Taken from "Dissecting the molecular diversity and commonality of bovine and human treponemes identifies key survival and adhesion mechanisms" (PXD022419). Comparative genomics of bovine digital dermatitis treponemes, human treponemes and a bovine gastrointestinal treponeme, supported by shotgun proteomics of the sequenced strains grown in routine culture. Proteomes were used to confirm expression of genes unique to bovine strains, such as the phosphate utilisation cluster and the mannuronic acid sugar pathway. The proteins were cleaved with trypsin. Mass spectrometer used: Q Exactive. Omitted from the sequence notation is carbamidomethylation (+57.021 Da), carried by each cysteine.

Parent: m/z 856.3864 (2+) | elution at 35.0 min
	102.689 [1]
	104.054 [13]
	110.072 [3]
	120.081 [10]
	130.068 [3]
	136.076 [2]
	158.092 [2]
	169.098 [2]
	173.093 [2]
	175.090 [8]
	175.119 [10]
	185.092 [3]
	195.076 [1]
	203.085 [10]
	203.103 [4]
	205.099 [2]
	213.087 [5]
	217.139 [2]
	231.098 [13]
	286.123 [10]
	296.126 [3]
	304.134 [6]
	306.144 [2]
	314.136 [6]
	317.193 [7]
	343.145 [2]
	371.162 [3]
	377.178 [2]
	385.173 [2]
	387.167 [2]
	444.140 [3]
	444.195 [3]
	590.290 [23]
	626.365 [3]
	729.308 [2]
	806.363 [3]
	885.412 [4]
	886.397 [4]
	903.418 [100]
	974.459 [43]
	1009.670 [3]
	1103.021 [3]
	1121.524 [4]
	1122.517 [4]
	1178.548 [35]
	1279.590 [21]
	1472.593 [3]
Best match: MATETGFAPSEGSEAAR
Chance of being right: 0.99
Modified residues: none | Precursor mass error: +3.7 ppm | Matched intensity: 90% | Bonds covered: 11 of 16 | Precursor neutral mass: 1710.758 Da
Fragment matches:
* 104.054 = immonium M
* 120.081 = immonium F
* 158.092 = y1-NH3
* 169.098 = AP internal
* 173.093 = AT internal
* 175.090 = a2
* 175.119 = y1
* 185.092 = PS internal
* 203.085 = b2
* 203.103 = TE-CO internal
* 205.099 = GF internal
* 213.087 = TE-H2O internal
* 231.098 = TE internal
* 286.123 = b3-H2O
* 296.126 = PSE-H2O internal
* 304.134 = b3
* 306.144 = TGF internal
* 314.136 = PSE internal
* 317.193 = y3
* 385.173 = APSE internal
* 590.290 = y6
* 806.363 = y8
* 885.412 = y9-H2O
* 886.397 = y9-NH3
* 903.418 = y9
* 974.459 = y10
* 1121.524 = y11
* 1122.517 = y11 iso1
* 1178.548 = y12
* 1279.590 = y13